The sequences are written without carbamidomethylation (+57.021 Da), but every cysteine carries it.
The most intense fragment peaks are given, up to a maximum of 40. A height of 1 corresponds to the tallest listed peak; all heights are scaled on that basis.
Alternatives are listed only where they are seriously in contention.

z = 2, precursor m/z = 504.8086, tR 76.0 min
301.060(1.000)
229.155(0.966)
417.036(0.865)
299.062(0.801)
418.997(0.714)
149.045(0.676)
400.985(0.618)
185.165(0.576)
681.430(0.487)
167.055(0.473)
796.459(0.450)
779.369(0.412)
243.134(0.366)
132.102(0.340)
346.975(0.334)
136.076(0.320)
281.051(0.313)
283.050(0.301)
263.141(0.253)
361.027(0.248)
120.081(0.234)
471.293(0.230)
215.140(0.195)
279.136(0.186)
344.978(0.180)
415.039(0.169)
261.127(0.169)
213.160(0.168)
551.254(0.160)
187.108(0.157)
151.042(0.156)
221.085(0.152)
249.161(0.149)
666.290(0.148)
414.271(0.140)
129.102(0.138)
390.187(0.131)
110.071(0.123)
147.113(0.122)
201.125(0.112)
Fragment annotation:
147.11  y1
414.27  y4
471.29  y5
681.43  y7
796.46  y8
213.16  b2
129.10  y1-H2O
185.17  a2
Candidate: LVDPLGPGLK (confidence 90%)
Monoisotopic mass: 1007.6015 Da | Bond coverage: 5 of 9 | From protein: Trifunctional enzyme subunit alpha, mitochondrial (hadhaa, A7YT47) | Position in protein: 219-228 | Precursor neutral mass: 1007.603 Da | Peptide ends: one end was not made by the enzyme | Order taken from the database: L1-V2, P4-L5, P7-L9

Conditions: The sample comes from Danio rerio. Cleaved with trypsin. Note that the data were acquired on Orbitrap Exploris 480 with HCD fragmentation.